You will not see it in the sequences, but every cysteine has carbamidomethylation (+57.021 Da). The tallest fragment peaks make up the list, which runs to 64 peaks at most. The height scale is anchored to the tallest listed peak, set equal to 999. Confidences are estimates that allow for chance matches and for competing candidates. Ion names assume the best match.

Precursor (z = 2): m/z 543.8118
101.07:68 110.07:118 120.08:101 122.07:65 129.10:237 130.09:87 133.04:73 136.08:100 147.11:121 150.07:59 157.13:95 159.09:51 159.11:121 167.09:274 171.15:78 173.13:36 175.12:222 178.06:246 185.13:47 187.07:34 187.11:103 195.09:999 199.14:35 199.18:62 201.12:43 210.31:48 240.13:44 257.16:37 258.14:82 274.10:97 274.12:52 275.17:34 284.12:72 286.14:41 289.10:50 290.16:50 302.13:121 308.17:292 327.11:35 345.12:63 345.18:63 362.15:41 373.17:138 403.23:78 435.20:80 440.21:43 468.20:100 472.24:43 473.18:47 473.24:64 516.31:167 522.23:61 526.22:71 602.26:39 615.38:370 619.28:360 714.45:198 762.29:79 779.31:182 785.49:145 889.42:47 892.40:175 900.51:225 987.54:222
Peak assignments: a2 at 159.11; y1 at 175.12; b2 at 187.11; int(SDA) at 274.10; b3-H2O at 284.12; int(DAV) at 286.14; b3 at 302.13; a4 at 345.18; b4 at 373.17; y3 at 403.23; b5 at 472.24; y4 at 516.31; y5 at 615.38; y6 at 714.45; y7 at 785.49; y8 at 900.51; y9 at 987.54
Best match: VSDAVVLLDR
Probability correct: 99%
Explained intensity: 32%
Cleavages seen: 8 of 9
From protein: Uridine 5'-monophosphate synthase (LOC116291302, A0A6P8HD47)
Observed mass: 1085.609 Da
Residues whose order the peaks leave open: L8-D9

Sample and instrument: Source species: Actinia fragacea. Conditions of this sample: material: nematocysts; extract: SDT buffer protein extract, trypsin digest. The sample was digested using trypsin. What were the spectra measured on? Q Exactive HF.